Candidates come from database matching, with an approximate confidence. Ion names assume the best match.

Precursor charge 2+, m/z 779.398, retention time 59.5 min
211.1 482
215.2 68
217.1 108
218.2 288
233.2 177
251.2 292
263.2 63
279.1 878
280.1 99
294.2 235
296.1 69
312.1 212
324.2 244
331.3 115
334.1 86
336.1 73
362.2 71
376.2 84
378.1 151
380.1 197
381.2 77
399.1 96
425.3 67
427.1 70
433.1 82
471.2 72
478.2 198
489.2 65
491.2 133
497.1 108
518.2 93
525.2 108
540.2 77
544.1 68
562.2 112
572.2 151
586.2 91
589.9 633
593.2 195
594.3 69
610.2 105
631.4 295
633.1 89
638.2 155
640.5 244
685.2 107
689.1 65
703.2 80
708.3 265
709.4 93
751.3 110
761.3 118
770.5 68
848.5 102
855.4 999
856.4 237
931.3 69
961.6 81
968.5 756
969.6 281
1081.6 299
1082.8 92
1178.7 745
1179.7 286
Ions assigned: 218.2 [y2 +AK] | 331.3 [y3 +I] | 478.2 [y4 +F] | 593.2 [y5 +D] | 708.3 [y6 +D] | 855.4 [y7 +F] | 968.5 [y8 +I] | 1081.6 [y9 +L] | 1178.7 [y10 +P] | 589.9 [y10^2+] | 640.5 [y11^2+ +T] | 279.1 [b2 +YD] | 380.1 [b3 +T] | 703.2 [b6 +PLI] | 362.2 [b3-H2O] | 572.2 [b5-H2O] | 685.2 [b6-H2O] | 251.2 [a2] | 562.2 [a5] | 770.5 [prec-H2O^2+] | 594.3 [y5 isotope] | 709.4 [y6 isotope] | 856.4 [y7 isotope] | 969.6 [y8 isotope] | 1082.8 [y9 isotope] | 1179.7 [y10 isotope]
ID: YDTPLIFDDFIAK, probability 99%
Modified residues: none | Chemical formula: C75H108N14O22 | Share of listed intensity explained: 63% | Protein match: Putative S-adenosyl-L-methionine-dependent methyltransferase YktD (yktD, Q45500)

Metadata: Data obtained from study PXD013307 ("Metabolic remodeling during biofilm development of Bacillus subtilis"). Sampled organism(s): Bacillus subtilis subsp. subtilis NCIB 3610 = ATCC 6051 = DSM 10. The sample: strain: NCIB 3610; material: pellicle biofilm cells; time: 28 h. Proteins were digested with trypsin. The experiment used HCD for fragmentation. MS2 resolution: low (0.5 m/z tolerance).